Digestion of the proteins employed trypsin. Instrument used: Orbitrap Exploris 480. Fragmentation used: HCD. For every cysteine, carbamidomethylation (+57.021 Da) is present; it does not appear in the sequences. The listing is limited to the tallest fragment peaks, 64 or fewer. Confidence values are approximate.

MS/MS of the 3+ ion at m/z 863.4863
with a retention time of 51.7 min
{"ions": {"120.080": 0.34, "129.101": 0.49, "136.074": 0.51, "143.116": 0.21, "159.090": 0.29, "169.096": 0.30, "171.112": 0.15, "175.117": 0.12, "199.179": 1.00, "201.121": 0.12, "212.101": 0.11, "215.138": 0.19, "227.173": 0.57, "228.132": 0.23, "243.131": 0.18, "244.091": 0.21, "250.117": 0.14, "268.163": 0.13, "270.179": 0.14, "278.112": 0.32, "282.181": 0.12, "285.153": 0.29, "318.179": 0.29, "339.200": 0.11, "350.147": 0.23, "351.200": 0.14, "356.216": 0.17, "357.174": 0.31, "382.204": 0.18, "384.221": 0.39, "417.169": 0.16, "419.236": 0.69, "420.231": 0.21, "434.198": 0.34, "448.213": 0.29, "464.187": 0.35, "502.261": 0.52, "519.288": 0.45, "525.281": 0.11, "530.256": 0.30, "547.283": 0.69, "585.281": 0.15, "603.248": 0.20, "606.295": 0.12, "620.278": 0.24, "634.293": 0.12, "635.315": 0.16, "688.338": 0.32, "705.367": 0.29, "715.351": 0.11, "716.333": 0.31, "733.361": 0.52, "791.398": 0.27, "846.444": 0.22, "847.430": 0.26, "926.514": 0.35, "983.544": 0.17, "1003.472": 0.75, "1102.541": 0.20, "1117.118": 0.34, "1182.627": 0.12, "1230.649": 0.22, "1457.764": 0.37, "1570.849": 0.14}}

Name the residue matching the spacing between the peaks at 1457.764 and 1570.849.
Difference 113.085, in line with leucine or isoleucine (L/I) (residue mass 113.084).

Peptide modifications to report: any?
None.

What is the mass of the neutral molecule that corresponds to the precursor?
It is 2587.437 Da, since (m/z − 1.00728) × 3 gives that value.

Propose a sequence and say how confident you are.
* IIEPAVNPALIGAVKVPDGTVDPFR: firm

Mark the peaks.
  120.080 imm F
  175.117 y1
  199.179 a2
  227.173 b2
  228.132 internal GAV
  268.163 internal PAV
  282.181 internal PAL
  285.153 internal AVN
  356.216 b3
  382.204 internal PAVN
  419.236 y3
  791.398 y7
  926.514 y18(2+)
  1003.472 y9
  1102.541 y10
  1117.118 y22(2+)
  1230.649 y11
  1457.764 y14
  1570.849 y15